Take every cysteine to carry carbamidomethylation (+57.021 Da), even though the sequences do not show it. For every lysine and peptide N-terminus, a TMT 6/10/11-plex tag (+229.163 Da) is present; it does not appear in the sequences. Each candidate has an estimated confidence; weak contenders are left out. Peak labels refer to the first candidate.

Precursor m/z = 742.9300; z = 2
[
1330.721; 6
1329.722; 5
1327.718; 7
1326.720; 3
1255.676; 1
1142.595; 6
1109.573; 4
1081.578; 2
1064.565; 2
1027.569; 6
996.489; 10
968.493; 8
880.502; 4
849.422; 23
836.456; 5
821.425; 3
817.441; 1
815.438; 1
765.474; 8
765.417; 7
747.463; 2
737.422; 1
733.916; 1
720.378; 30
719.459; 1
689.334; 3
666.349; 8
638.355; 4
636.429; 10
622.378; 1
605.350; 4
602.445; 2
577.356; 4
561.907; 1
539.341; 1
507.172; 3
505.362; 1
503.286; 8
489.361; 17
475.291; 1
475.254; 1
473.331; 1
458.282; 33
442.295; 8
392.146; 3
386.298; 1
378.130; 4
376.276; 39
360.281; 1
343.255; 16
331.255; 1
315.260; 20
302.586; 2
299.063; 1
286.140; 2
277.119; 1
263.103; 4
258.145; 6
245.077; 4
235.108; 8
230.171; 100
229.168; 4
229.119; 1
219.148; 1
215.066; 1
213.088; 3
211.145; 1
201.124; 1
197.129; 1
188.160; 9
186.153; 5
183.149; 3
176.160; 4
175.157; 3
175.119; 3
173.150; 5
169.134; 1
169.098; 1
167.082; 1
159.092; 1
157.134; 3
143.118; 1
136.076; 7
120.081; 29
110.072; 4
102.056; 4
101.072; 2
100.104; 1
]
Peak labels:
| m/z | ion |
|---|---|
| 102.056 | imm E |
| 120.081 | imm F |
| 230.171 | tag ion |
| 235.108 | int. DF-CO |
| 245.077 | int. DE |
| 263.103 | int. DF |
| 277.119 | int. EF |
| 315.260 | a1 |
| 343.255 | b1 |
| 376.276 | y1 |
| 378.130 | int. DFD |
| 392.146 | int. FDE |
| 458.282 | b2 |
| 489.361 | y2 |
| 507.172 | int. DFDE |
| 577.356 | a3 |
| 605.350 | b3 |
| 636.429 | y3 |
| 720.378 | b4 |
| 733.916 | prec-H2O^2 |
| 747.463 | y4-H2O |
| 765.474 | y4 |
| 821.425 | a5 |
| 849.422 | b5 |
| 880.502 | y5 |
| 968.493 | a6 |
| 996.489 | b6 |
| 1027.569 | y6 |
| 1081.578 | a7 |
| 1109.573 | b7 |
| 1142.595 | y7 |
Suggested sequence: IDFDEFLK, confident, 99%
Mods: only the fixed ones | Calculated mass: 1483.8328 Da | Cleavages seen: 7 of 7 | Source protein: Troponin C, skeletal muscle (Tnnc2, P20801)

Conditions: The material is from Mus musculus. Recorded for this sample: material: skeletal muscle. The proteins were cleaved with trypsin. Instrument of acquisition: Q Exactive HF.